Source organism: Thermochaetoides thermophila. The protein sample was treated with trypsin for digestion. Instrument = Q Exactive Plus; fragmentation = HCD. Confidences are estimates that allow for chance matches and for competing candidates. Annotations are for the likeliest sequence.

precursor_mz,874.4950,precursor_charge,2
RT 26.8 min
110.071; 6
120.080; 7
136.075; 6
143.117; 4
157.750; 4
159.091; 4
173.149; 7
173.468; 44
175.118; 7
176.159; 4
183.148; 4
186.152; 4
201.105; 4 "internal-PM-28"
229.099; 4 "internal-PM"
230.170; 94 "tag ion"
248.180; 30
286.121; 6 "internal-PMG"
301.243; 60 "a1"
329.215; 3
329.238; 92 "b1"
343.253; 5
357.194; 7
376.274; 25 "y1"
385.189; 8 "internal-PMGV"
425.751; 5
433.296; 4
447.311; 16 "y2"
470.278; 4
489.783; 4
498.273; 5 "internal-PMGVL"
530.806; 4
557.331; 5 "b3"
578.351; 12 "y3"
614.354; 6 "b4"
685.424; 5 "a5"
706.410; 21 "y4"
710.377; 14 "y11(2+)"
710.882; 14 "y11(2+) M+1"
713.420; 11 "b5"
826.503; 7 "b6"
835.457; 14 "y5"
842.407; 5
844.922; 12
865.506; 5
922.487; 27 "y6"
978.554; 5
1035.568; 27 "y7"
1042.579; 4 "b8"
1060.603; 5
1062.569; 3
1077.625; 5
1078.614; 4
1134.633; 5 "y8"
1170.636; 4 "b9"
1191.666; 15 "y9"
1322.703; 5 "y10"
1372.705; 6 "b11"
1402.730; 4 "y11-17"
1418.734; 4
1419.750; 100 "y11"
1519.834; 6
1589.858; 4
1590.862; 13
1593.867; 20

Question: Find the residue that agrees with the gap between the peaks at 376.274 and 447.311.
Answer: The distance between the peaks is 71.037, which fits the residue mass of alanine (A), 71.037.

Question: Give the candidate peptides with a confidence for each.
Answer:
1) [+229.1629]-VPMGVLSEQMAK[+229.1629] 99%